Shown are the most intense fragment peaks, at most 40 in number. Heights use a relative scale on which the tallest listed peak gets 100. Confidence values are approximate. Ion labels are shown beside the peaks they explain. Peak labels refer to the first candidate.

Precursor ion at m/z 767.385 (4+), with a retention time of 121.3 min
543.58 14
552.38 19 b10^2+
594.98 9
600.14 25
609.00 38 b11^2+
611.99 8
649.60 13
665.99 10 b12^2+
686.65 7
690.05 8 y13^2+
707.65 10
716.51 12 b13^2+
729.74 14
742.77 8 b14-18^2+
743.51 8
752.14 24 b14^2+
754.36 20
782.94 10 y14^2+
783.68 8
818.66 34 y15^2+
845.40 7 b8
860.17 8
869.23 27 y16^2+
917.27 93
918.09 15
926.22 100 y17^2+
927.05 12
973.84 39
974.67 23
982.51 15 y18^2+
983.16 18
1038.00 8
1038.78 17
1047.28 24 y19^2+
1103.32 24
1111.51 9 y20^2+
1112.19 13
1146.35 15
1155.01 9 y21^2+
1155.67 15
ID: KASGNNWSEELNTAWEVAYDGLATAIKK, 90%
Matched intensity: 45%
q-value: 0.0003
Residues the ladder does not order: K1-W7, E16-K28

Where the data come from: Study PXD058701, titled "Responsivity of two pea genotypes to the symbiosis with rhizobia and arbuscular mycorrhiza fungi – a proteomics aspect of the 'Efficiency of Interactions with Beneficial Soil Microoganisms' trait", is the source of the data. The sample material stems from Lathyrus oleraceus. Sample details: strain: k-3358 (low responsive); material: root; treatment: non-inoculated control; time: 4 weeks growth; medium: non-sterile soil. Protein cleavage by trypsin. Spectra were recorded on LTQ Orbitrap using CID fragmentation. Low-resolution MS/MS; allow 0.5 m/z on fragment masses.